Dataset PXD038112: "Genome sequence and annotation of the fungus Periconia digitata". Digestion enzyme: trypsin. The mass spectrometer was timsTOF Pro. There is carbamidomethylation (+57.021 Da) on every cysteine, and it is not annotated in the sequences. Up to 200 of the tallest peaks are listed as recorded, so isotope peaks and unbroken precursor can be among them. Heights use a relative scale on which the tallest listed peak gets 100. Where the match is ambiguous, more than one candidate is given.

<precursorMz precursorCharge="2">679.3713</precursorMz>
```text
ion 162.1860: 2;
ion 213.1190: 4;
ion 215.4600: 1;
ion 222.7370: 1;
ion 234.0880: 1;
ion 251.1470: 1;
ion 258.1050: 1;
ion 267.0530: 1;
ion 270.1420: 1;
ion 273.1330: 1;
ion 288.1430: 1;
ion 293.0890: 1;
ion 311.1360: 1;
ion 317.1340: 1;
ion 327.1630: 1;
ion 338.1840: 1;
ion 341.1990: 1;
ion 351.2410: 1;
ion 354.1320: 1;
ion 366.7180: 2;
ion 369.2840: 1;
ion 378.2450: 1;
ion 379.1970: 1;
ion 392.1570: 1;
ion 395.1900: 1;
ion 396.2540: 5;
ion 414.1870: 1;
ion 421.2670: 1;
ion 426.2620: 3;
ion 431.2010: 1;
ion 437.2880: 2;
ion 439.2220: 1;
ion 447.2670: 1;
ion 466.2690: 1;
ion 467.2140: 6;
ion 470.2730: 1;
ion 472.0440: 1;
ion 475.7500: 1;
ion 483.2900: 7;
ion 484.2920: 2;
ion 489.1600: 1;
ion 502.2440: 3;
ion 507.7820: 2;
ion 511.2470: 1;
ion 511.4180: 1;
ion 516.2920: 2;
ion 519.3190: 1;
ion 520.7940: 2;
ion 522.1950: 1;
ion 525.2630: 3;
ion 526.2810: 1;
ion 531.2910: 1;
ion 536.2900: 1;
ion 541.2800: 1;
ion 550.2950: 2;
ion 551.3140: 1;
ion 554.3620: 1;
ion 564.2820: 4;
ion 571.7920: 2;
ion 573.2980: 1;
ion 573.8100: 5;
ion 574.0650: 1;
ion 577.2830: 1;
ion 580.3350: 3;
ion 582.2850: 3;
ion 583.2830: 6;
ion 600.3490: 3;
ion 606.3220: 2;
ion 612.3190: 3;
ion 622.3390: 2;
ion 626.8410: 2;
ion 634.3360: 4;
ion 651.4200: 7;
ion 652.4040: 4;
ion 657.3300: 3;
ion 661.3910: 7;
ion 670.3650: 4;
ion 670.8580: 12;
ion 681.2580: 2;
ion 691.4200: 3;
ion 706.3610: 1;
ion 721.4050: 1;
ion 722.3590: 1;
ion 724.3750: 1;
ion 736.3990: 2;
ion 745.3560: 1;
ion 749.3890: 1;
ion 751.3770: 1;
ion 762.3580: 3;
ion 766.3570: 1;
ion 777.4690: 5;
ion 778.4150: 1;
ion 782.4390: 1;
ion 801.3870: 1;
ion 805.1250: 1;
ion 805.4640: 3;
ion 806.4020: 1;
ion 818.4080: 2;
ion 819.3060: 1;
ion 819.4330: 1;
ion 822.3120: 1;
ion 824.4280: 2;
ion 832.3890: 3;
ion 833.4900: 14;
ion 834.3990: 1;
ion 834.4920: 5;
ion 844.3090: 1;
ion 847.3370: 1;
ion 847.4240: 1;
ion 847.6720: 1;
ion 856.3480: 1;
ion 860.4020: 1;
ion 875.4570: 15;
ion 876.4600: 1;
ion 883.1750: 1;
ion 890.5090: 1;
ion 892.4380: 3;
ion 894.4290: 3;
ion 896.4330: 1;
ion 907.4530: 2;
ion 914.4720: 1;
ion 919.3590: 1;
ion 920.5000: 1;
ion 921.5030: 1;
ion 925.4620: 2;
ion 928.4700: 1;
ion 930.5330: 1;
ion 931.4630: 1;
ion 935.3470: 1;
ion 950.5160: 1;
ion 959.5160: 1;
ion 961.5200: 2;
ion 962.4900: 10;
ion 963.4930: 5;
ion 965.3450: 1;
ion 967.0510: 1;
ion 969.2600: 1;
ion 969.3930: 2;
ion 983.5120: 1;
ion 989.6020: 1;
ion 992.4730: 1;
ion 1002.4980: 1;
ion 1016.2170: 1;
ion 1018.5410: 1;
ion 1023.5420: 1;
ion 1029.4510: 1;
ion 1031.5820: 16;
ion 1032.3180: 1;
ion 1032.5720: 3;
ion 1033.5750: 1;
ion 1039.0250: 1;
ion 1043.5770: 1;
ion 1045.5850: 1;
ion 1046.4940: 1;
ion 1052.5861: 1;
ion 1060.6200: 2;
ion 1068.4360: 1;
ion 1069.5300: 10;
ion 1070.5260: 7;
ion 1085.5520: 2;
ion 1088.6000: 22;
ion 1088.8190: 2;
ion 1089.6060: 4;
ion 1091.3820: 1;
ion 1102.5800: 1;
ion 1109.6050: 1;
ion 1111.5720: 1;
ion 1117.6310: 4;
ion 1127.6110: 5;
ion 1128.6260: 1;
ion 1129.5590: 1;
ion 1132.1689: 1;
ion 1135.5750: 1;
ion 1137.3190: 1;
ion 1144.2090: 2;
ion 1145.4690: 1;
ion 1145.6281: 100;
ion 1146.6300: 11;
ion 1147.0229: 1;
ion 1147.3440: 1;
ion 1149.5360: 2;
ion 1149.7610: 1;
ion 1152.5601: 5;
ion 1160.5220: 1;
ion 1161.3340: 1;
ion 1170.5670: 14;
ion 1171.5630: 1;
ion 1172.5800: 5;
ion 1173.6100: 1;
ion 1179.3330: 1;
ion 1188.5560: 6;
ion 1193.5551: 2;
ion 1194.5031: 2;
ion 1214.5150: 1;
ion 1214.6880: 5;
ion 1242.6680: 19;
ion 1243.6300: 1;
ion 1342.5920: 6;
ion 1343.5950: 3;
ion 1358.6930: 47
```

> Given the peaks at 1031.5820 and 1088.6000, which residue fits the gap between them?
The gap amounts to 57.0180; the matching residue is glycine (G) at residue mass 57.0215.

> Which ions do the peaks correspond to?
y2 +PP = 213.12 | y3 +G = 270.14 | y4 +G = 327.16 | y6 +PT = 525.26 | y7 +G = 582.29 | y9 +VP = 778.42 | y10 +P = 875.46 | y11 +S = 962.49 | b4 = 396.25 | b5 +S = 483.29 | b6 +P = 580.34 | b9 +VPG = 833.49 | b10 +P = 930.53 | b11 +T = 1031.58 | b11(2+) = 516.29 | b12 +G = 1088.60 | b13 +G = 1145.63 | b14 +P = 1242.67 | y7-18 = 564.28 | b4-18 = 378.25 | b5-17 = 466.27 | b7-18 = 661.39 | b11-17(2+) = 507.78 | b12-17(2+) = 536.29 | b13-18 = 1127.61 | a13 = 1117.63 | a14 = 1214.69 | precursor-18(2+) = 670.37 | precursor-17(2+) = 670.86 | b5+i = 484.29 | b9+i = 834.49 | y10+i = 876.46 | y11+i = 963.49 | b12+i = 1089.61 | b13+i = 1146.63

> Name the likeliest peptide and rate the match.
KGPLSPVPGPTGGPP
Conf.: 0.99

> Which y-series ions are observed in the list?
y2, y3, y4, y6, y7, y9, y10 and y11.

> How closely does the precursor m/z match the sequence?
The mass error is -8.9 ppm, as the calculated m/z is 679.3774.